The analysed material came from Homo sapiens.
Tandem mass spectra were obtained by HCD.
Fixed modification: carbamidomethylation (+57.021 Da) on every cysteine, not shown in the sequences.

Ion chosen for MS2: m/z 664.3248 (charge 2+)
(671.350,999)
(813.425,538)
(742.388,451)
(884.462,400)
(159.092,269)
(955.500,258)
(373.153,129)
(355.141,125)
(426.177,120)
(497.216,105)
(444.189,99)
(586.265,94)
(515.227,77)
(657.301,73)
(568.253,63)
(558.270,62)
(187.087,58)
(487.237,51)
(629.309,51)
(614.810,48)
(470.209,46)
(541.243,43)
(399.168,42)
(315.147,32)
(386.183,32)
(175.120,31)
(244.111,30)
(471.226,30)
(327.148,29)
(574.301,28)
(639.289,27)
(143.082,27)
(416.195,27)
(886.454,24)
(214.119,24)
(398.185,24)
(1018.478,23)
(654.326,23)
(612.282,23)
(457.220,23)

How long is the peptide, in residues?
The peptide has 14 residues.

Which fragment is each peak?
AA internal: 143.082
imm W: 159.092
y1: 175.120
AAA internal: 214.119
GW internal: 244.111
GWA internal: 315.147
b3-H2O: 355.141
b3: 373.153
GWAA internal: 386.183
a4: 416.195
b4-H2O: 426.177
b4: 444.189
b5-H2O: 497.216
b5: 515.227
a6: 558.270
b6-H2O: 568.253
y6: 574.301
b6: 586.265
a7: 629.309
b7-H2O: 639.289
y7-NH3: 654.326
b7: 657.301
y7: 671.350
y8: 742.388
y9: 813.425
y10: 884.462
y11: 955.500

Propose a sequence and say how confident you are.
EGWAAAAPSPGSAR
ID confidence: very strong
Other possibilities: -

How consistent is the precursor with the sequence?
Theoretical m/z = 664.3231, thus error = +2.5 ppm.

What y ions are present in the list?
y1, y6, y7, y8, y9, y10 and y11.

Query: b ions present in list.
b3, b4, b5, b6 and b7.

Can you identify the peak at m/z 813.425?
The peak at m/z 813.425 comes from y9, that is, the last 9 residues (AAPSPGSAR), charge 1+.